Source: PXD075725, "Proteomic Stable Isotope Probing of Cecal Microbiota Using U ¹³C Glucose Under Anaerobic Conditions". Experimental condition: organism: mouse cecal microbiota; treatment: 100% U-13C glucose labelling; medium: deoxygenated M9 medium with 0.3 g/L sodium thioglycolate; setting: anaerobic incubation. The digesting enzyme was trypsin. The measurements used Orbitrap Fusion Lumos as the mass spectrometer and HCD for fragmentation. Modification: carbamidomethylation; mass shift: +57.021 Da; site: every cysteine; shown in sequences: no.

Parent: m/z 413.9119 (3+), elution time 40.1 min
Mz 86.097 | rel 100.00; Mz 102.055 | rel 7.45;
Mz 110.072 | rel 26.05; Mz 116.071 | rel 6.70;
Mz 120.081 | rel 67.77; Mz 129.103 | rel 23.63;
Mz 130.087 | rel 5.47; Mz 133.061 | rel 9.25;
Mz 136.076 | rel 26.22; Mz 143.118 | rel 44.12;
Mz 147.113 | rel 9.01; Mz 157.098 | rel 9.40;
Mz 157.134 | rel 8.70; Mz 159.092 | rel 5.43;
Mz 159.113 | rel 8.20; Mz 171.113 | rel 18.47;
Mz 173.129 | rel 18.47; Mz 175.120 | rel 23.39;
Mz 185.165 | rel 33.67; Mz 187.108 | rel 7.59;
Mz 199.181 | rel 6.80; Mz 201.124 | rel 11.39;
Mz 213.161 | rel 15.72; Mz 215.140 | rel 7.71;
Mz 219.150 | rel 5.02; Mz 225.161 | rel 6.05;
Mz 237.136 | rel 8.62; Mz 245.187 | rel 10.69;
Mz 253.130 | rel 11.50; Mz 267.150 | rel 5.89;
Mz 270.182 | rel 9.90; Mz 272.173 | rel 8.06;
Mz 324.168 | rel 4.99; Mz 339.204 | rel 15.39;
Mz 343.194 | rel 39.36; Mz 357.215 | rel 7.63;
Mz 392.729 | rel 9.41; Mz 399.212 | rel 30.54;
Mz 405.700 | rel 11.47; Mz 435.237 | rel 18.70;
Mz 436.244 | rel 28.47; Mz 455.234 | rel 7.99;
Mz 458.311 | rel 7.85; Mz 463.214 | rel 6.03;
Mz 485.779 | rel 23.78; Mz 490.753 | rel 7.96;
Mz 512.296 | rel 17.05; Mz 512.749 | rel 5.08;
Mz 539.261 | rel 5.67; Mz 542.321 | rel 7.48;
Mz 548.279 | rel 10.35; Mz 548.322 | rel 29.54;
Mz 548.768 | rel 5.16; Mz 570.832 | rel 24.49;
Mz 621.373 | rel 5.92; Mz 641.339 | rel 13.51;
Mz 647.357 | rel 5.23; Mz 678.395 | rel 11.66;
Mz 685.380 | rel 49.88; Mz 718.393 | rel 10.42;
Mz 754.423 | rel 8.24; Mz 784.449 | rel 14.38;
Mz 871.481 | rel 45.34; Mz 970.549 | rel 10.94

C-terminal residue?
Proline, i.e. P.

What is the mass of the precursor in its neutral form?
It is 1238.714 Da, since (m/z − 1.00728) × 3 gives that value.

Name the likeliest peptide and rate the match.
VGLVSVHLYRP
Match confidence: 99%

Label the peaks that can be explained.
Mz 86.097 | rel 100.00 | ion Imm-L/I; Mz 102.055 | rel 7.45 | ion n/a;
Mz 110.072 | rel 26.05 | ion Imm-H; Mz 116.071 | rel 6.70 | ion y1;
Mz 120.081 | rel 67.77 | ion n/a; Mz 129.103 | rel 23.63 | ion a2;
Mz 130.087 | rel 5.47 | ion n/a; Mz 133.061 | rel 9.25 | ion n/a;
Mz 136.076 | rel 26.22 | ion Imm-Y; Mz 143.118 | rel 44.12 | ion internal GL-CO;
Mz 147.113 | rel 9.01 | ion n/a; Mz 157.098 | rel 9.40 | ion b2;
Mz 157.134 | rel 8.70 | ion n/a; Mz 159.092 | rel 5.43 | ion n/a;
Mz 159.113 | rel 8.20 | ion internal VS-CO; Mz 171.113 | rel 18.47 | ion internal GL;
Mz 173.129 | rel 18.47 | ion n/a; Mz 175.120 | rel 23.39 | ion n/a;
Mz 185.165 | rel 33.67 | ion internal LV-CO; Mz 187.108 | rel 7.59 | ion internal VS;
Mz 199.181 | rel 6.80 | ion n/a; Mz 201.124 | rel 11.39 | ion n/a;
Mz 213.161 | rel 15.72 | ion internal LV; Mz 215.140 | rel 7.71 | ion n/a;
Mz 219.150 | rel 5.02 | ion n/a; Mz 225.161 | rel 6.05 | ion n/a;
Mz 237.136 | rel 8.62 | ion internal VH; Mz 245.187 | rel 10.69 | ion n/a;
Mz 253.130 | rel 11.50 | ion n/a; Mz 267.150 | rel 5.89 | ion n/a;
Mz 270.182 | rel 9.90 | ion b3; Mz 272.173 | rel 8.06 | ion y2;
Mz 324.168 | rel 4.99 | ion internal SVH; Mz 339.204 | rel 15.39 | ion n/a;
Mz 343.194 | rel 39.36 | ion y5²⁺; Mz 357.215 | rel 7.63 | ion internal GLVS;
Mz 392.729 | rel 9.41 | ion y6²⁺; Mz 399.212 | rel 30.54 | ion n/a;
Mz 405.700 | rel 11.47 | ion n/a; Mz 435.237 | rel 18.70 | ion y3;
Mz 436.244 | rel 28.47 | ion y7²⁺; Mz 455.234 | rel 7.99 | ion n/a;
Mz 458.311 | rel 7.85 | ion n/a; Mz 463.214 | rel 6.03 | ion n/a;
Mz 485.779 | rel 23.78 | ion y8²⁺; Mz 490.753 | rel 7.96 | ion n/a;
Mz 512.296 | rel 17.05 | ion n/a; Mz 512.749 | rel 5.08 | ion n/a;
Mz 539.261 | rel 5.67 | ion n/a; Mz 542.321 | rel 7.48 | ion y9²⁺;
Mz 548.279 | rel 10.35 | ion n/a; Mz 548.322 | rel 29.54 | ion y4;
Mz 548.768 | rel 5.16 | ion n/a; Mz 570.832 | rel 24.49 | ion y10²⁺;
Mz 621.373 | rel 5.92 | ion n/a; Mz 641.339 | rel 13.51 | ion n/a;
Mz 647.357 | rel 5.23 | ion n/a; Mz 678.395 | rel 11.66 | ion n/a;
Mz 685.380 | rel 49.88 | ion y5; Mz 718.393 | rel 10.42 | ion n/a;
Mz 754.423 | rel 8.24 | ion n/a; Mz 784.449 | rel 14.38 | ion y6;
Mz 871.481 | rel 45.34 | ion y7; Mz 970.549 | rel 10.94 | ion y8

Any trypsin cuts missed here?
None present.